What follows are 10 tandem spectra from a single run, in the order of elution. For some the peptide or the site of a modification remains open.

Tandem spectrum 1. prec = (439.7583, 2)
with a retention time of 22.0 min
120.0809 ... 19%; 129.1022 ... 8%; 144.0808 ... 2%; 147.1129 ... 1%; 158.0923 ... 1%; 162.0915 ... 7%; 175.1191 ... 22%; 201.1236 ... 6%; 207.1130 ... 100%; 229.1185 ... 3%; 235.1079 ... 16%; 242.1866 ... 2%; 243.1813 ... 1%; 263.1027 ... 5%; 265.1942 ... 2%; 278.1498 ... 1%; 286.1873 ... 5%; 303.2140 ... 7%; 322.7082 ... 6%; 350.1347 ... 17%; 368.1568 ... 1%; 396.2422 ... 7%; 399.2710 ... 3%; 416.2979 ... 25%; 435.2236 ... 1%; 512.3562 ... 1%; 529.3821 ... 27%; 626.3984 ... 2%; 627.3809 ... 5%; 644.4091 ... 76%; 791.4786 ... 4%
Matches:
1) SFDIIKR (very high)
Mass error: -0.1 ppm; Bonds covered: 6 of 6; Taxon: Homo sapiens; Order taken from the database: none
Fragment matches: F immonium (120.0809); y1-NH3 (158.0923); y1 (175.1191); int DI-CO (201.1236); a2 (207.1130); int DI (229.1185); b2 (235.1079); int IK (242.1866); int FD (263.1027); y4++ (265.1942); y2-NH3 (286.1873); y2 (303.2140); y5++ (322.7082); b3 (350.1347); y6++ (396.2422); y3-NH3 (399.2710); y3 (416.2979); y4-NH3 (512.3562); y4 (529.3821); y5-H2O (626.3984); y5-NH3 (627.3809); y5 (644.4091); y6 (791.4786)

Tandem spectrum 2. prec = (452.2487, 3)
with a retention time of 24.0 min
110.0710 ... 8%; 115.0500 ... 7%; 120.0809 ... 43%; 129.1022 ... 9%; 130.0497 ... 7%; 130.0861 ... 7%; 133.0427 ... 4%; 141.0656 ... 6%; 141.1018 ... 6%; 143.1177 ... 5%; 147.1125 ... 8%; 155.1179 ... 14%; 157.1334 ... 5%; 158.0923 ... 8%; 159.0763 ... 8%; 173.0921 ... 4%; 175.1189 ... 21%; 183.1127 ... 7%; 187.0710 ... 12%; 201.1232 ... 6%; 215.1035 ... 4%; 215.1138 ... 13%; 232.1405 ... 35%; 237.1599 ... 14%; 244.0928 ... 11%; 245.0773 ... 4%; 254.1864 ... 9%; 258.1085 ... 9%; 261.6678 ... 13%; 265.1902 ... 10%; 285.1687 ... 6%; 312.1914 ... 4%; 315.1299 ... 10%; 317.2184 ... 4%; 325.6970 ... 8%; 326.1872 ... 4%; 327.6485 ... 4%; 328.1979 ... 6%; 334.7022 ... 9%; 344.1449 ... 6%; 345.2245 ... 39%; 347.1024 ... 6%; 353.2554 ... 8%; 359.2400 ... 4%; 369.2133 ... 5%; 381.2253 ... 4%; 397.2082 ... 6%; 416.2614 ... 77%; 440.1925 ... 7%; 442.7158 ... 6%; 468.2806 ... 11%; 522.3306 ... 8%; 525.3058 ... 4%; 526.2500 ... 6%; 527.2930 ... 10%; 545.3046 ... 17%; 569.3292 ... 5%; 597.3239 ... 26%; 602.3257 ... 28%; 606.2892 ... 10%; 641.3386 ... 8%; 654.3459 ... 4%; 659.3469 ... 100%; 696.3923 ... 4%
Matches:
1) [+26.0157]-VKVDEVGGEALGR (high)
Mass error: -0.7 ppm; Bonds covered: 11 of 12; Order taken from the database: V1-K2
Fragment matches: int GG (115.0500); y1-NH3 (158.0923); int GE-CO (159.0763); y1 (175.1189); int GE (187.0710); int VD (215.1035); y2-NH3 (215.1138); y2 (232.1405); b2-NH3 (237.1599); int GGE (244.0928); int DE (245.0773); b2 (254.1864); int GEA (258.1085); int GGEA (315.1299); y3-NH3 (328.1979); int VDE (344.1449); y3 (345.2245); b3 (353.2554); b8-NH3++ (397.2082); y4 (416.2614); b4 (468.2806); y5-H2O (527.2930); y5 (545.3046); a5 (569.3292); b5 (597.3239); y6 (602.3257); y7-H2O (641.3386); y7 (659.3469); b6 (696.3923)

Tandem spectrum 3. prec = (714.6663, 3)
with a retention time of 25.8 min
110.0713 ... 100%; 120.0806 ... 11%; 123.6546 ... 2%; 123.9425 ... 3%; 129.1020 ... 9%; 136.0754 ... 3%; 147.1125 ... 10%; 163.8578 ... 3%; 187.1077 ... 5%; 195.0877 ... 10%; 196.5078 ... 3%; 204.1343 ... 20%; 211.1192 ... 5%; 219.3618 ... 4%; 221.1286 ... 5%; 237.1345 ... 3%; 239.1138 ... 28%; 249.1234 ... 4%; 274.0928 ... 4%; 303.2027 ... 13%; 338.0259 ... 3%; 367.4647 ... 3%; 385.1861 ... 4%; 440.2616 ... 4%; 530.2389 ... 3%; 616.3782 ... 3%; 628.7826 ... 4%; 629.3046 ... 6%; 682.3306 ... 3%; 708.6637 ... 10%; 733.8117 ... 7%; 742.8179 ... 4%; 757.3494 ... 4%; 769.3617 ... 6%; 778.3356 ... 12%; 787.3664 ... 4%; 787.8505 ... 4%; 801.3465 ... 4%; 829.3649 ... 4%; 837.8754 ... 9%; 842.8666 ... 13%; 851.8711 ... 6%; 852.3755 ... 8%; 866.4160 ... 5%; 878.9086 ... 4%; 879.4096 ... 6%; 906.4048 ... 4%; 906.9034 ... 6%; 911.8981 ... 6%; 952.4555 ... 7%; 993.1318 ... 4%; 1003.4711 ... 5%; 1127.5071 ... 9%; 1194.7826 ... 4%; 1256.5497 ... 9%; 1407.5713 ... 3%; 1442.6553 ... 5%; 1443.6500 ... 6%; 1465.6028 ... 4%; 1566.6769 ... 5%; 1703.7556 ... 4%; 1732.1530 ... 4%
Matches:
1) HTFSGVASVESSSGEAFHVGK, carrying a sodium ion in place of a proton (+21.982 Da) at an undetermined site (high)
Taxon: Bos taurus
Fragment matches: H immonium (110.0713); F immonium (120.0806); y1-H2O (129.1020); y1 (147.1125); y2-NH3 (187.1077); y2 (204.1343); a2 (211.1192); int TF-CO (221.1286); int HV (237.1345); b2 (239.1138); int TF (249.1234); y3 (303.2027); b8-H2O++ (385.1861); y4 (440.2616); b5 (530.2389); y12++ (628.7826); b6 (629.3046); b7-H2O (682.3306); parent-H2O+++ (708.6637); b15-H2O++ (733.8117); b15++ (742.8179); y15++ (757.3494); b8-H2O (769.3617); b16++ (778.3356); b8 (787.3664); b17-H2O++ (842.8666); b17++ (851.8711); b17++ M+1 (852.3755); y8 (866.4160); y18++ (878.9086); y18++ M+1 (879.4096); y11 (1127.5071); y12 (1256.5497); y14 (1442.6553); y14 M+1 (1443.6500)

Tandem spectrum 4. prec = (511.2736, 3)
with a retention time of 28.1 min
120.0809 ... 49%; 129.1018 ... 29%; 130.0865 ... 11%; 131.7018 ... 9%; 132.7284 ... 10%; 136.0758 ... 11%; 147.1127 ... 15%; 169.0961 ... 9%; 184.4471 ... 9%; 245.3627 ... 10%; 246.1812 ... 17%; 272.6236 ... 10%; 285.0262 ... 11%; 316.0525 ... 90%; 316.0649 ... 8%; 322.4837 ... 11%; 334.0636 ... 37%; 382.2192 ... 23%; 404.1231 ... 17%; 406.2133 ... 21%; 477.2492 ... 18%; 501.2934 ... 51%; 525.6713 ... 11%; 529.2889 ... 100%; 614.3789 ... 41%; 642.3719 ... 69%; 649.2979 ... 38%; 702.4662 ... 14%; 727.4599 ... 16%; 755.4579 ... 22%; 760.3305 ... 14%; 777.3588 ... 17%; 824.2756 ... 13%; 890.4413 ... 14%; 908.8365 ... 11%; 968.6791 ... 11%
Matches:
1) [+26.0157]-RAQFILQGDAC[+57.0215]VK (moderate)
Fragment matches: F immonium (120.0809); y1-H2O (129.1018); y1-NH3 (130.0865); y1 (147.1127); y2 (246.1812); b3 (382.2192); int GDAC[+57.0215] (404.1231); y3 (406.2133); y4 (477.2492); a4 (501.2934); b4 (529.2889); a5 (614.3789); b5 (642.3719); y6 (649.2979); a6 (727.4599); b6 (755.4579); y7-NH3 (760.3305); y7 (777.3588); y8 (890.4413)

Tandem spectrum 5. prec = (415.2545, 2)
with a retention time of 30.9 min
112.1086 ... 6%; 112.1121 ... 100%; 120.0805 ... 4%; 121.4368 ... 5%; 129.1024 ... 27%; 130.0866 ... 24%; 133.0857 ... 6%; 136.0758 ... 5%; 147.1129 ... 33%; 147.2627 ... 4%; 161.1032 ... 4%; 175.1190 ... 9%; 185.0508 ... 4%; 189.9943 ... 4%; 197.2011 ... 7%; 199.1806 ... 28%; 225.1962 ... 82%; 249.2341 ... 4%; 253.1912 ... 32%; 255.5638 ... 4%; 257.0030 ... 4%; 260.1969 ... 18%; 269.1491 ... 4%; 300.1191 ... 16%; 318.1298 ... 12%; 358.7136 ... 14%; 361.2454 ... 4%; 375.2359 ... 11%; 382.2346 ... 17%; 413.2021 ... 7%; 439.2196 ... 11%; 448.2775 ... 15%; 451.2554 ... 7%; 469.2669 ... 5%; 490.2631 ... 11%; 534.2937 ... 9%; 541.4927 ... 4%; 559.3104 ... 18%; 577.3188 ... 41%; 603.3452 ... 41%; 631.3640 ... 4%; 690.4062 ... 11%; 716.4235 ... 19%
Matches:
1) [+26.0157]-ILESTLK (high)
Mass error: -1.5 ppm; Bonds covered: 6 of 6; Taxon: Bos taurus; Order taken from the database: none
Fragment matches: a1 (112.1121); y1-H2O (129.1024); y1-NH3 (130.0866); y1 (147.1129); a2 (225.1962); b2 (253.1912); y2 (260.1969); int EST-H2O (300.1191); int EST (318.1298); y3 (361.2454); b3 (382.2346); y4 (448.2775); b4-H2O (451.2554); b4 (469.2669); y5-H2O (559.3104); y5 (577.3188); y6 (690.4062)

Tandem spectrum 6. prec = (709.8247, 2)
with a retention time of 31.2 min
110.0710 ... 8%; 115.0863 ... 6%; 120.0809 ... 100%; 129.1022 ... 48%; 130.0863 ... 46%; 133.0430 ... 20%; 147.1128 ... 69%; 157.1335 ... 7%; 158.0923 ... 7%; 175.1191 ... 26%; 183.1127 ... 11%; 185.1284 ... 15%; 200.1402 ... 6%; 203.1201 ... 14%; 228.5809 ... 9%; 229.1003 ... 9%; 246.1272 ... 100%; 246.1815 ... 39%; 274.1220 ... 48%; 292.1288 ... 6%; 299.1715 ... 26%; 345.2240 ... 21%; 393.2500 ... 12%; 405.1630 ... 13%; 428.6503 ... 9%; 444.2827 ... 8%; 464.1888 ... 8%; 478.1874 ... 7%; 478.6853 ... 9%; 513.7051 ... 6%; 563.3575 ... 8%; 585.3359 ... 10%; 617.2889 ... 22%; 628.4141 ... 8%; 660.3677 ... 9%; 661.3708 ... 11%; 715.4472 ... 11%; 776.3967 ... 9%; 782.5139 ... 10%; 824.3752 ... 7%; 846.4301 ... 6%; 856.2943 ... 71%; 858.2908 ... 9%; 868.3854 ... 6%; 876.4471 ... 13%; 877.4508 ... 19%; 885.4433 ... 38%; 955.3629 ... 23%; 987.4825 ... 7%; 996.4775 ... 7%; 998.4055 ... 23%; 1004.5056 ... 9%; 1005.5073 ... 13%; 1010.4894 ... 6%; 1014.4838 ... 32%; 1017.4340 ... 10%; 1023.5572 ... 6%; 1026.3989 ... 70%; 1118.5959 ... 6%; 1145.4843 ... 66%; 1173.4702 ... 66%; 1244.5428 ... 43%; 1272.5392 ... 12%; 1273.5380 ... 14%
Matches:
1) C[+57.0215]LMEGAGDVAFVK with a sodium ion in place of a proton (+21.982 Da); the site is not settled (high)
Taxon: Bos taurus
Fragment matches: F immonium (120.0809); y1-H2O (129.1022); y1-NH3 (130.0863); a1 (133.0430); y1 (147.1128); a2 (246.1272); y2 (246.1815); b2 (274.1220); y3 (393.2500); b3 (405.1630); y5 (563.3575); b8 (856.2943); y9 (885.4433); b9 (955.3629); y10-H2O (996.4775); a10 (998.4055); y10 (1014.4838); b10 (1026.3989); b11 (1173.4702); a12 (1244.5428); b12 (1272.5392); b12 M+1 (1273.5380)

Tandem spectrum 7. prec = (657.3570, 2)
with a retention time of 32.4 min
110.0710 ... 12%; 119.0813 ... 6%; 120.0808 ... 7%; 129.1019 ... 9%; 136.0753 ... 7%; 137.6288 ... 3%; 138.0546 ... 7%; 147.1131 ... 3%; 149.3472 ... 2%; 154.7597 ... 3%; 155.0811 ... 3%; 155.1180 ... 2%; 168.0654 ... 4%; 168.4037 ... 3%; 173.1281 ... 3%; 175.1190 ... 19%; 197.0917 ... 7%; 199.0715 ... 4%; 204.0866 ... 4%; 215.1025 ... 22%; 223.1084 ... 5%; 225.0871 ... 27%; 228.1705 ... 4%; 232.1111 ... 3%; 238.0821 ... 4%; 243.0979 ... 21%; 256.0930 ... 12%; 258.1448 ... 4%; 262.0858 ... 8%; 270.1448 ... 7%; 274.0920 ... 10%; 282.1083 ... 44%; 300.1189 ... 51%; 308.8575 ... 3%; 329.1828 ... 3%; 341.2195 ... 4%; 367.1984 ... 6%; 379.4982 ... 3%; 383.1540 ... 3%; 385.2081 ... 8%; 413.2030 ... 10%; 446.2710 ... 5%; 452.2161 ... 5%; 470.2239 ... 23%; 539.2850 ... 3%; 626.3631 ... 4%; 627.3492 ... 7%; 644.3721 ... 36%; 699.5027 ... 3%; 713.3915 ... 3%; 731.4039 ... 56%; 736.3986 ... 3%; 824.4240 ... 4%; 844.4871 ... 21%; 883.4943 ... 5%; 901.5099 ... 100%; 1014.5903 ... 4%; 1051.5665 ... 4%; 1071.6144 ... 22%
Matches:
1) [+26.0157]-DTGLGLSPTASLR (high)
Mass error: +0.6 ppm; Bonds covered: 8 of 12; Taxon: Bos taurus; Order taken from the database: D1-T2, P8-T9, A10-L12
Fragment matches: y1 (175.1190); a2 (215.1025); b2-H2O (225.0871); b2 (243.0979); int GLS (258.1448); int PTA (270.1448); b3-H2O (282.1083); b3 (300.1189); int TGLG (329.1828); int GLGL (341.2195); a4 (385.2081); b4 (413.2030); y4 (446.2710); b5-H2O (452.2161); b5 (470.2239); y6-H2O (626.3631); y6-NH3 (627.3492); y6 (644.3721); y7-H2O (713.3915); y7 (731.4039); y8 (844.4871); y9-H2O (883.4943); y9 (901.5099); y10 (1014.5903); y11 (1071.6144)

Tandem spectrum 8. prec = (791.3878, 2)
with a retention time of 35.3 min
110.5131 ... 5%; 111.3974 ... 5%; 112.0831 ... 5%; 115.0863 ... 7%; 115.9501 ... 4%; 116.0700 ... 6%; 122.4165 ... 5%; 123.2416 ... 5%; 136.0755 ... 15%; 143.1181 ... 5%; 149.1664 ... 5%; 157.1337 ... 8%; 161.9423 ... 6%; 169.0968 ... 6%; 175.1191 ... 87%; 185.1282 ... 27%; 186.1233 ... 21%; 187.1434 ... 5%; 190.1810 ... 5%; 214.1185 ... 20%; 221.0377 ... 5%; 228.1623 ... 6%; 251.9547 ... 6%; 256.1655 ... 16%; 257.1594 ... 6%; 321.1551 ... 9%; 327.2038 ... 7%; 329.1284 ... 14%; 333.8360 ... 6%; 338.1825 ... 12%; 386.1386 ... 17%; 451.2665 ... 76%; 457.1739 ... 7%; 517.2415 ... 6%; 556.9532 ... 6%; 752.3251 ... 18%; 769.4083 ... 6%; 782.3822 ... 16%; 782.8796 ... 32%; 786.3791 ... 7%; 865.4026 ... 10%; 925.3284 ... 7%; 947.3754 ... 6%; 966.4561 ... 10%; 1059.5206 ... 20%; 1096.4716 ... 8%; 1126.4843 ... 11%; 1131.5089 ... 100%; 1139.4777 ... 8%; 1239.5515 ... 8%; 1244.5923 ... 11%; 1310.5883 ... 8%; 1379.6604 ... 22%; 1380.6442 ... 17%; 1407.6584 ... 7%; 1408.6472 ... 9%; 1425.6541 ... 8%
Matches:
1) LAAAVSNFGYDLYR, carrying a sodium ion in place of a proton (+21.982 Da) at an undetermined site (low)
Fragment matches: Y immonium (136.0755); a2 (157.1337); y1 (175.1191); b2 (185.1282); int AAA (214.1185); b3 (256.1655); y2-NH3 (321.1551); b4 (327.2038); y2 (338.1825); y3 (451.2665); parent-H2O++ (782.3822); parent-NH3++ (782.8796); b11 (1131.5089); y9-NH3 (1139.4777); b12 (1244.5923); a13 (1379.6604); b13 (1407.6584)

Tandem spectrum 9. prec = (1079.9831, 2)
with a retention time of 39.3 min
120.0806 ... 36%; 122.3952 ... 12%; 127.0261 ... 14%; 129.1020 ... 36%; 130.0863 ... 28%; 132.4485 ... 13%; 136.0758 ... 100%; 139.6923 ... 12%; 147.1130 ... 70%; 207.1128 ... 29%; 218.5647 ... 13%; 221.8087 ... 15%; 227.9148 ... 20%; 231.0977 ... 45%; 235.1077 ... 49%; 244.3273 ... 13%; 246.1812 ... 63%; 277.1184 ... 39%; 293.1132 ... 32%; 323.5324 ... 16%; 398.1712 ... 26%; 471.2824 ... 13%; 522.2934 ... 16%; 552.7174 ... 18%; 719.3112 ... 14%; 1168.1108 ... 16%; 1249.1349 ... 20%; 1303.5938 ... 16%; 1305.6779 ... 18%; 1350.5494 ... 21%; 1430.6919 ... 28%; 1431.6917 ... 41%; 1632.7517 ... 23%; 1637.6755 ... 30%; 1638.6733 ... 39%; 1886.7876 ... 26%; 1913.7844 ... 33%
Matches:
1) AYYEDSPQQVFSAEFEVK + a sodium ion in place of a proton (+21.982 Da) (site open) (low)
Fragment matches: F immonium (120.0806); y1-H2O (129.1020); y1-NH3 (130.0863); Y immonium (136.0758); y1 (147.1130); a2 (207.1128); b2 (235.1077); y2 (246.1812); int FE (277.1184); int YE (293.1132); b3 (398.1712); y4 (522.2934); y12 (1430.6919); y12 M+1 (1431.6917); y14 (1632.7517); b14 (1637.6755); b14 M+1 (1638.6733); b16 (1913.7844)

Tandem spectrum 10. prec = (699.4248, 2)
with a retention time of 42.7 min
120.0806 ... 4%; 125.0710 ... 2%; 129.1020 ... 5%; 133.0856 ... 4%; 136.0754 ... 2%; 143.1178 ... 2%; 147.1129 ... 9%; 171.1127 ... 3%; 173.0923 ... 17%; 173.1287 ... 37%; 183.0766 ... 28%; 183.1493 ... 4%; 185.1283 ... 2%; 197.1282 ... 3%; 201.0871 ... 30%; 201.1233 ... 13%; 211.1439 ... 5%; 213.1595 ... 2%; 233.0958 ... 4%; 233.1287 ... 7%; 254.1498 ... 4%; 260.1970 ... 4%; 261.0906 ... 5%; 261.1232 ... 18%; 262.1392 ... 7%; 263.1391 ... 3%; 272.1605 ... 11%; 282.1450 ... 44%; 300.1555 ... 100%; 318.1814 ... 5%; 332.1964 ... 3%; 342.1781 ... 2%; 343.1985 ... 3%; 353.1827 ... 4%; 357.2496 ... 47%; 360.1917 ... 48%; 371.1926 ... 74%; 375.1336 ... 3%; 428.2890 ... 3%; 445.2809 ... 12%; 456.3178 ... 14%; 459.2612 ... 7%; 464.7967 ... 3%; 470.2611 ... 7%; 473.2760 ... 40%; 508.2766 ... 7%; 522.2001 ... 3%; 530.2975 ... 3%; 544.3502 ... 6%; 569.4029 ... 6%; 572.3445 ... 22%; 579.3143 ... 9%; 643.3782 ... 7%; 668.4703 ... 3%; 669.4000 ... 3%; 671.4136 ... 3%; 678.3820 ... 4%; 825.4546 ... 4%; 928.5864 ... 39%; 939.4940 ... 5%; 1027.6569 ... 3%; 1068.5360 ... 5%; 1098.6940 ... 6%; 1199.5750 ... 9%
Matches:
1) [+26.0157]-SSVAVPYVIVPLK (high)
Mass error: +1.5 ppm; Bonds covered: 10 of 12; Taxon: Bos taurus; Order taken from the database: S1-S2, P6-Y7
Fragment matches: y1-H2O (129.1020); Y immonium (136.0754); int VA-CO (143.1178); y1 (147.1129); int VA (171.1127); a2 (173.0923); b2-H2O (183.0766); int PL-CO (183.1493); int VP (197.1282); b2 (201.0871); int PL (211.1439); int VI (213.1595); int PY-CO (233.1287); y2 (260.1970); int PY (261.1232); int YV (263.1391); a3 (272.1605); b3-H2O (282.1450); b3 (300.1555); a4 (343.1985); b4-H2O (353.1827); y3 (357.2496); int VPY (360.1917); b4 (371.1926); y4 (456.3178); int VPYV (459.2612); y8++ (464.7967); b5 (470.2611); int PYVI (473.2760); y5 (569.4029); int PYVIV (572.3445); y6 (668.4703); int PYVIVP (669.4000); y8 (928.5864); y9 (1027.6569); y10 (1098.6940)

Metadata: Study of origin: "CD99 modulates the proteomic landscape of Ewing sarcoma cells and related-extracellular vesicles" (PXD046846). In terms of species, the sample is from Homo sapiens. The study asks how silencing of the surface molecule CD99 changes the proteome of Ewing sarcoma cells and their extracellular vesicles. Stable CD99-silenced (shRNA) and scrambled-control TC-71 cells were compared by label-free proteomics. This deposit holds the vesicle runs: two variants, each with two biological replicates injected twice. Conditions of this sample: strain: TC-71; material: extracellular vesicles from cell culture medium; health: Ewing sarcoma; medium: IMDM with 10% vesicle-depleted fetal bovine serum; time: 24 h conditioning; extract: RIPA lysate, tryptic digest. Peptides were generated by digestion with trypsin. MS/MS acquired on Q Exactive.